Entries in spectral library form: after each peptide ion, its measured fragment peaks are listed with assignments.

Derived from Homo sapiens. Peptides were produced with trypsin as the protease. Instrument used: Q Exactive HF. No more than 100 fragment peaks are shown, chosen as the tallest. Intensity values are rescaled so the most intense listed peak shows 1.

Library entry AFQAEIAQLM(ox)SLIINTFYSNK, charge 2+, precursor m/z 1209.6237
Peak: 101.071 / 0.32 [imm. Q]; Peak: 108.921 / 0.12; Peak: 120.081 / 0.47 [imm. F]; Peak: 126.011 / 0.12; Peak: 129.103 / 0.23 [y1-H2O]; Peak: 130.087 / 0.14 [y1-NH3]; Peak: 134.985 / 0.13; Peak: 147.113 / 0.19 [y1]
Peak: 190.053 / 0.19; Peak: 200.103 / 0.24 [int. QA]; Peak: 219.112 / 0.30 [b2]; Peak: 261.155 / 0.26 [y2]; Peak: 261.531 / 0.13; Peak: 275.139 / 0.14; Peak: 276.133 / 0.23 [int. FQ]; Peak: 303.137 / 0.28
Peak: 313.186 / 0.20 [int. IAQ]; Peak: 329.145 / 0.25 [int. QAE]; Peak: 347.173 / 0.95 [b3]; Peak: 348.187 / 0.69 [y3]; Peak: 374.172 / 0.81; Peak: 375.169 / 0.19; Peak: 418.208 / 0.68 [b4]; Peak: 445.210 / 0.31
Peak: 511.252 / 0.64 [y4]; Peak: 519.255 / 0.19 [a5]; Peak: 547.255 / 1.00 [b5]; Peak: 658.320 / 0.72 [y5]; Peak: 660.333 / 0.50 [b6]; Peak: 686.352 / 0.28; Peak: 731.368 / 0.19 [b7]; Peak: 759.362 / 0.53 [y6]
Peak: 873.405 / 0.73 [y7]; Peak: 986.486 / 0.75 [y8]; Peak: 1052.570 / 0.20; Peak: 1099.581 / 0.21 [y9]; Peak: 1299.681 / 0.30 [y11]; Peak: 1446.756 / 0.16 [y12]; Peak: 1447.709 / 0.17; Peak: 1495.801 / 0.17
Peak: 2337.464 / 0.23
Probability correct: 99%